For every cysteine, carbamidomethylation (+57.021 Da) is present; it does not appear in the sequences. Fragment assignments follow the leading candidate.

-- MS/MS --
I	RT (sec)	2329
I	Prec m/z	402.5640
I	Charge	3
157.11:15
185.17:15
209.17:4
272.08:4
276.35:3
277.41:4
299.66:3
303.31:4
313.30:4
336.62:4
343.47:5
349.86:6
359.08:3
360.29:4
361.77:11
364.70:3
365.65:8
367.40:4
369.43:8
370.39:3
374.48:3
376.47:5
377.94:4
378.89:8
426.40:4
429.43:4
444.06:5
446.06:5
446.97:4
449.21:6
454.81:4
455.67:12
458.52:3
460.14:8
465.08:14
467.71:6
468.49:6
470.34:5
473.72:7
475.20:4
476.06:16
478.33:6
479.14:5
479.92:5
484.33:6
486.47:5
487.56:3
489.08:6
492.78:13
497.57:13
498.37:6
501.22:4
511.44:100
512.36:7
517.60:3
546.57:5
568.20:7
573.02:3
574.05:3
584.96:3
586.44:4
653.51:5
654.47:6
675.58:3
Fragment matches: [(157.11, "a2 or y1-H2O"), (185.17, "b2"), (361.77, "b7(2+)"), (369.43, "y3 or y6(2+)"), (476.06, "y8(2+)"), (484.33, "y4"), (511.44, "y9(2+)")]
Plausible peptides:
1. ALAVNPRDPPR: 0.99
Molecular formula: C52H88N18O15
Calculated monoisotopic mass: 1204.6677 Da
Taxon: Bos taurus

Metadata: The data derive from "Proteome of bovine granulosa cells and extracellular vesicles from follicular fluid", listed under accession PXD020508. The sample was prepared from Bos taurus. Experimental condition: material: granulosa cells; setting: small antral follicles 3-6 mm; extract: SDS-PAGE 10 bands, in-gel trypsin digest. Protease: trypsin. What were the spectra measured on? LTQ Orbitrap Velos. MS2 resolution: low (0.5 m/z tolerance).